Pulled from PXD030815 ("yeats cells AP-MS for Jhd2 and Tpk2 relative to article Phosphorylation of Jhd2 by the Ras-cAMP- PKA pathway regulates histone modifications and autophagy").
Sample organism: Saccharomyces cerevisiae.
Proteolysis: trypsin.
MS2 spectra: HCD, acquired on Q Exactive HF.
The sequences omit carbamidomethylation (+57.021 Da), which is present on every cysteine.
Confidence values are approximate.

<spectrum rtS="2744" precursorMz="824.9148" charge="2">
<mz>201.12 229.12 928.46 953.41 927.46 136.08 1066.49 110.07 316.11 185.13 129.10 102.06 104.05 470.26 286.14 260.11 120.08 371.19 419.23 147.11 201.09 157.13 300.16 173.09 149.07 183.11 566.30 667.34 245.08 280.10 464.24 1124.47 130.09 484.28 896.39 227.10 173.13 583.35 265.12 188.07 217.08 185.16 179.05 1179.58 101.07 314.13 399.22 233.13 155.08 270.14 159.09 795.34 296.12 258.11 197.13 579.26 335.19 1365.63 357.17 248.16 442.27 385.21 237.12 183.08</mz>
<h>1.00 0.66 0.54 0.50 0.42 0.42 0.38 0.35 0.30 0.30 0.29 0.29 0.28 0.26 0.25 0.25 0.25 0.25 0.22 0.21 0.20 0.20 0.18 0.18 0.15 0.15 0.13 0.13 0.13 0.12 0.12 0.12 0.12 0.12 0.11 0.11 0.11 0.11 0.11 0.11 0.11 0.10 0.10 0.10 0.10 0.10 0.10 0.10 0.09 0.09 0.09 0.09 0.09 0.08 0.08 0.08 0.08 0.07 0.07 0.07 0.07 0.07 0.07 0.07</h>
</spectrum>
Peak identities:
* 147.11 = y1 +K
* 248.16 = y2 +T
* 335.19 = y3 +S
* 464.24 = y4 +E
* 579.26 = y5 +D
* 795.34 = y7 +SE
* 896.39 = y8 +T
* 953.41 = y9 +G
* 1066.49 = y10 +I
* 1179.58 = y11 +I
* 1365.63 = y13 +DA
* 185.13 = b2 +AL
* 399.22 = b4 +VD
* 470.26 = b5 +A
* 583.35 = b6 +I
* 129.10 = y1-H2O
* 130.09 = y1-NH3
* 157.13 = a2
* 442.27 = a5
* 286.14 = internal-VDA
* 300.16 = internal-DAI
* 102.06 = Imm-E
Putative IDs:
#1 ALVDAIIGTSEDESTK (very high)
Modifications: none | Mass error: -3.2 ppm | Matched intensity: 33% | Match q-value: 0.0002 | From protein: eIF-2-alpha kinase activator GCN1 (GCN1, P33892) | Protein positions: 2064-2079 | Organism: Saccharomyces cerevisiae | Neutral mass: 1647.815 Da | Termini: one end was not made by the enzyme